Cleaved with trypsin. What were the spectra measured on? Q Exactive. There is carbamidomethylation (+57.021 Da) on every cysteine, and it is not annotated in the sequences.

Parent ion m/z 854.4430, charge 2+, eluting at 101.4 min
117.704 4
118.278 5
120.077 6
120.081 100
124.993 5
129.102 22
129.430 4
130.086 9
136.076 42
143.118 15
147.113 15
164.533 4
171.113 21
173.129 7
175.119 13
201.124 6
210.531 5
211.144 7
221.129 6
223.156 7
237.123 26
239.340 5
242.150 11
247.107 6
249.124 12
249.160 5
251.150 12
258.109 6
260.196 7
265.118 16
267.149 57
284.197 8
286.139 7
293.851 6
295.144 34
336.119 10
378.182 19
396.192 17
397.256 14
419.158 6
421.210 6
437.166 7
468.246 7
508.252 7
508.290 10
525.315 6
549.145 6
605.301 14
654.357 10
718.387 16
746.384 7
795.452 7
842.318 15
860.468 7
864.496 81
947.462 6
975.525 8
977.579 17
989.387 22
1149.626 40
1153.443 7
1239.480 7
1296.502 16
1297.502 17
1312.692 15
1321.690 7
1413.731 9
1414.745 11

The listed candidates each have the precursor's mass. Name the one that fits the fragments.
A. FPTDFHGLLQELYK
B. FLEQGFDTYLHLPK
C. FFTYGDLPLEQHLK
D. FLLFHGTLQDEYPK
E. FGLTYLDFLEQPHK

FFTYGDLPLEQHLK (C).

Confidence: 0.99
Fragment matches: imm(F) = 120.081, y1-H2O = 129.102, y1-NH3 = 130.086, imm(Y) = 136.076, y1 = 147.113, int. LP = 211.144, int. FT-CO = 221.129, int. HL-CO = 223.156, int. TY-CO = 237.123, int. TY-H2O = 247.107, int. FT = 249.124, int. HL = 251.150, int. EQ = 258.109, y2 = 260.196, int. TY = 265.118, a2 = 267.149, int. GDL = 286.139, b2 = 295.144, int. YGD = 336.119, b3-H2O = 378.182, b3 = 396.192, y3 = 397.256, int. TYGD = 437.166, int. PLEQ = 468.246, int. LEQH = 508.252, y4-NH3 = 508.290, y4 = 525.315, int. PLEQH = 605.301, y5 = 654.357, int. PLEQHL = 718.387, y7 = 864.496, y8 = 977.579, y10 = 1149.626, y11 = 1312.692, y12 = 1413.731, y12+i = 1414.745